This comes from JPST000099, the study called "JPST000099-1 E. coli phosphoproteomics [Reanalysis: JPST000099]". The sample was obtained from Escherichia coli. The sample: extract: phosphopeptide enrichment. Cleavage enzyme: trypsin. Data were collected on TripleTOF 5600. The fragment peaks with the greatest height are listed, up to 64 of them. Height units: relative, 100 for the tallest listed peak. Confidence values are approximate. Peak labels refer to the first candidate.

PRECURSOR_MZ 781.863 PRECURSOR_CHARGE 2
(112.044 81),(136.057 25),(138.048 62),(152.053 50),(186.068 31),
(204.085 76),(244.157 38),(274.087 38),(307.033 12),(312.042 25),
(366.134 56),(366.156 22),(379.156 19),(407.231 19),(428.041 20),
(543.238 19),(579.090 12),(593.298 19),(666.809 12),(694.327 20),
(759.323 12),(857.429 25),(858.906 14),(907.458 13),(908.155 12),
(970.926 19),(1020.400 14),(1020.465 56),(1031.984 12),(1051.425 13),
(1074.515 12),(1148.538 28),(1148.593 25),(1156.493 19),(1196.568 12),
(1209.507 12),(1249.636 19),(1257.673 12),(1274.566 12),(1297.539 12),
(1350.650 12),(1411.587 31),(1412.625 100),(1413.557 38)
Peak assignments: 407.231 -> y3+ | 543.238 -> b5+ | 593.298 -> y5+ | 666.809 -> y11-H2O++ | 694.327 -> y6+ | 1020.465 -> y8+ | 1148.538 -> y9+ | 1156.493 -> b10+ | 1350.650 -> y11+
Peptide candidates:
- DPTTQYYTGEYPK (good, 90%)
Molecular formula: C71H99N15O25 | Cleavages seen: 6 of 12 | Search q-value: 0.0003 | Protein match: Uncharacterized oxidoreductase YghA (yghA, P0AG85) | Location: 6-18 | Taxon: Escherichia coli | Neutral mass: 1561.711 Da | Order not shown by the fragments: D1-P2, G9-E10, Y11-K13